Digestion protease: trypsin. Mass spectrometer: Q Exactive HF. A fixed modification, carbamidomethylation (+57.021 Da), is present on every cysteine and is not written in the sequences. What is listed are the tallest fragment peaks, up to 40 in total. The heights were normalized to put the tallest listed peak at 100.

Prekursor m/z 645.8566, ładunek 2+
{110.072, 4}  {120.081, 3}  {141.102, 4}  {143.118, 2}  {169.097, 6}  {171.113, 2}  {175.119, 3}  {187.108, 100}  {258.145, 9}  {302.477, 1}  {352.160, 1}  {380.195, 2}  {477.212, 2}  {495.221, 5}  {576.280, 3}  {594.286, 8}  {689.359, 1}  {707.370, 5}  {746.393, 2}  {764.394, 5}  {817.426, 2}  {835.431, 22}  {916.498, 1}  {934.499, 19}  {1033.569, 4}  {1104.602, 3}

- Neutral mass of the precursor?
  It is 1289.699 Da, since (m/z − 1.00728) × 2 gives that value.

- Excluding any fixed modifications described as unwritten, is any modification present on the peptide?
  No modification to report.

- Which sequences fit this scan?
  ELHDVLGAVVAPA
Certainty: very strong
Competing matches: -

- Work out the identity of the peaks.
  110.07 imm H, 143.12 LG-CO internal, 169.10 y2-H2O+, 171.11 LG internal, 187.11 y2+, 258.15 y3+, 352.16 HDV internal, 380.20 b3+, 477.21 b4-H2O+, 495.22 b4+, 576.28 b5-H2O+, 594.29 b5+, 689.36 b6-H2O+, 707.37 b6+, 764.39 b7+, 817.43 b8-H2O+, 835.43 b8+, 916.50 b9-H2O+, 934.50 b9+, 1033.57 b10+, 1104.60 b11+

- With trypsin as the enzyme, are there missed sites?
  Zero.